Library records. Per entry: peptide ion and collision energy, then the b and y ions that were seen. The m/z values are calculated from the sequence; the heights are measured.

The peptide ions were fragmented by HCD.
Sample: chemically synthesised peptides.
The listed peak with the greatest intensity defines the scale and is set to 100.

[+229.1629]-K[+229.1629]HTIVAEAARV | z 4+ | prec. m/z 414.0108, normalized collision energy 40
118.086 [1] y(1)
242.167 [15] b(2)+++
274.187 [4] y(2)
275.850 [11] b(3)+++
294.218 [26] b(1)++
345.224 [12] y(3)
362.747 [98] b(2)++
413.271 [100] b(3)++
416.262 [39] y(4)
469.813 [29] b(4)++
519.347 [8] b(5)++
545.304 [26] y(5)
554.866 [1] b(6)++
587.428 [8] b(1)
616.341 [51] y(6)
715.410 [14] y(7)

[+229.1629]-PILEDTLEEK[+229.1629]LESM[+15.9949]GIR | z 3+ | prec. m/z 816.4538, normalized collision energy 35
175.119 [91] y(1)
288.203 [18] y(2)
345.224 [18] y(3)
440.307 [55] b(2)
553.391 [27] b(3)
579.292 [18] y(5)
589.842 [18] y(8)++
682.434 [27] b(4)
797.461 [100] b(5)
813.971 [45] b(10)++
825.950 [27] y(12)++
870.513 [45] b(11)++
883.464 [9] y(13)++
898.508 [36] b(6)
935.035 [55] b(12)++
978.551 [18] b(13)++
1004.527 [18] y(15)++
1011.592 [18] b(7)
1080.579 [27] b(15)++
1137.121 [18] b(16)++
1140.635 [18] b(8)
1269.678 [18] b(9)

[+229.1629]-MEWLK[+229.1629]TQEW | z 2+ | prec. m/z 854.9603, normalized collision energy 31
205.097 [2] y(1)
361.211 [21] b(1)
490.253 [44] b(2)
573.841 [29] b(5)++
624.365 [21] b(6)++
676.333 [27] b(3)
688.394 [49] b(7)++
752.915 [100] b(8)++
789.417 [31] b(4)
920.504 [28] y(5)
1033.588 [27] y(6)
1146.675 [10] b(5)
1219.667 [28] y(7)
1247.722 [6] b(6)
1348.710 [36] y(8)

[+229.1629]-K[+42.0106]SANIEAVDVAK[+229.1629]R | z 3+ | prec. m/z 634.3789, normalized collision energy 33
175.119 [11] y(1)
302.211 [3] y(3)++
336.698 [4] b(4)++
351.745 [100] y(4)++
393.240 [10] b(5)++
400.276 [13] b(1)
409.258 [6] y(5)++
457.761 [12] b(6)++
458.793 [2] y(6)++
487.308 [4] b(2)
493.279 [10] b(7)++
494.311 [31] y(7)++
542.814 [2] b(8)++
558.345 [4] b(3)
558.832 [4] y(8)++
603.414 [3] y(3)
615.374 [3] y(9)++
672.388 [17] b(4)
702.482 [5] y(4)
707.914 [5] y(11)++
751.430 [26] y(12)++
785.472 [9] b(5)
817.509 [5] y(5)
864.009 [20] b(12)++
914.514 [14] b(6)
916.578 [3] y(6)
985.552 [7] b(7)
987.615 [5] y(7)
1084.620 [2] b(8)
1116.657 [3] y(8)
1199.647 [25] b(9)

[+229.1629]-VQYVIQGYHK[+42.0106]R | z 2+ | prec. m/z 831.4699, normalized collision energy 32
175.119 [77] y(1)
329.239 [100] b(1)
457.297 [75] b(2)
482.283 [21] y(3)
620.361 [60] b(3)
659.361 [10] b(9)++
702.368 [34] y(5)
719.429 [66] b(4)
744.414 [18] b(10)++
830.427 [22] y(6)
943.511 [43] y(7)
960.572 [16] b(6)
1017.593 [16] b(7)
1042.579 [31] y(8)
1180.656 [20] b(8)
1205.643 [37] y(9)
1333.701 [43] y(10)
1487.821 [16] b(10)

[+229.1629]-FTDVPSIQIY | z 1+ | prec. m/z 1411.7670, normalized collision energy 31
377.239 [5] b(1)
478.286 [4] b(2)
593.313 [100] b(3)
692.382 [52] b(4)
720.393 [5] y(6)
789.434 [4] b(5)
876.466 [15] b(6)
989.551 [11] b(7)
1117.609 [16] b(8)
1230.693 [6] b(9)

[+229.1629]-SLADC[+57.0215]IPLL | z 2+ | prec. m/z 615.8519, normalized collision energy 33
245.186 [15] y(2)
342.239 [78] y(3)
430.286 [6] b(2)
455.323 [1] y(4)
501.323 [10] b(3)
616.350 [64] b(4)
776.381 [100] b(5)
889.465 [80] b(6)
1099.602 [1] b(8)

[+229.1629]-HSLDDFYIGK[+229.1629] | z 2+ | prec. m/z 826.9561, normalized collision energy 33
367.229 [71] b(1)
376.276 [100] y(1)
433.297 [87] y(2)
454.261 [33] b(2)
546.381 [45] y(3)
567.345 [23] b(3)
682.372 [69] b(4)
709.445 [26] y(4)
797.399 [74] b(5)
856.513 [70] y(5)
944.468 [21] b(6)
971.540 [49] y(6)
1086.567 [16] y(7)
1107.531 [33] b(7)
1199.651 [12] y(8)
1220.615 [18] b(8)
1277.636 [12] b(9)
1286.683 [47] y(9)

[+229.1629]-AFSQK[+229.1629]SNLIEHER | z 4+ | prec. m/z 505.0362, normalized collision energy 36
175.119 [31] y(1)
221.114 [7] y(3)++
301.207 [10] b(1)
304.162 [8] y(2)
342.177 [3] y(5)++
441.220 [30] y(3)
448.276 [18] b(2)
510.816 [41] b(5)++
535.308 [11] b(3)
554.332 [30] b(6)++
570.263 [67] y(4)
611.353 [100] b(7)++
663.366 [3] b(4)
667.895 [26] b(8)++
677.886 [5] y(9)++
683.347 [36] y(5)
724.437 [3] b(9)++
788.959 [2] b(10)++
796.431 [7] y(6)
910.474 [5] y(7)
997.506 [3] y(8)